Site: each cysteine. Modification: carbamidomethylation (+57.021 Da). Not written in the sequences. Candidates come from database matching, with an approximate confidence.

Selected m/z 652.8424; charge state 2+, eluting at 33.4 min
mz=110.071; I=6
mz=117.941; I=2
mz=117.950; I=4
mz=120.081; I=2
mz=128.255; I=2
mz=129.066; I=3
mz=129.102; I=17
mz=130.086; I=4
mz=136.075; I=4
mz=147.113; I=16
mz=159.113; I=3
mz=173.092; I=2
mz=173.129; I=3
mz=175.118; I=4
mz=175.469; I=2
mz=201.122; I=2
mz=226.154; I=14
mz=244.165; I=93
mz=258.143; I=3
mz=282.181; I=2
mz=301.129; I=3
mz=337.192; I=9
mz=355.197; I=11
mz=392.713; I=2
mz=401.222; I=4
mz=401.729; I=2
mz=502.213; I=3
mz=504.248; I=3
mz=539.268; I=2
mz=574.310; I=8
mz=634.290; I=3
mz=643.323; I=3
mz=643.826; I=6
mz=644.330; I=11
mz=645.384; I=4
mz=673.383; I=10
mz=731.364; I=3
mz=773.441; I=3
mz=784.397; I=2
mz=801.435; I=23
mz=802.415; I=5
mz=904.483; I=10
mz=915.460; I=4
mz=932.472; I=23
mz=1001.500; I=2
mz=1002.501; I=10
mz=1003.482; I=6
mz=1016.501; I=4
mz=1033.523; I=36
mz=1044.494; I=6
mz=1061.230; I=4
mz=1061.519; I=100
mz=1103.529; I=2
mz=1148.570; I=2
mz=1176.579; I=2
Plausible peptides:
  RGVFNVQMEPK - 99%
Chemical formula: C57H93N17O16S; Calculated mass: 1303.6707 Da; Precursor error: -0.3 ppm; Share of listed intensity explained: 80%; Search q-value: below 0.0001; Neutral mass: 1303.670 Da; Residues the ladder does not order: G2-N5
Interpreted peaks: {"120.081": "immonium F", "129.102": "y1-H2O", "130.086": "y1-NH3", "147.113": "y1", "226.154": "y2-H2O", "244.165": "y2", "337.192": "b6^2+", "355.197": "y3-H2O", "392.713": "b7-NH3^2+", "401.222": "b7^2+", "504.248": "y4", "574.310": "b5", "644.330": "prec-NH3^2+", "645.384": "a6", "673.383": "b6", "773.441": "a7", "801.435": "b7", "904.483": "a8", "932.472": "b8", "1033.523": "a9", "1044.494": "b9-NH3", "1061.519": "b9", "1148.570": "y10"}

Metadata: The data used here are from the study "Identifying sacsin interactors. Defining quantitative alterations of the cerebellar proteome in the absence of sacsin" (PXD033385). The study's record names Homo sapiens and Mus musculus. Recorded for this sample: strain: C57BL/6; material: cerebellum; genotype: Sacs knockout; extract: whole tissue lysate (8 M urea); method: Orbitrap Exploris 480. Protein cleavage by trypsin. Note that fragmentation was by HCD.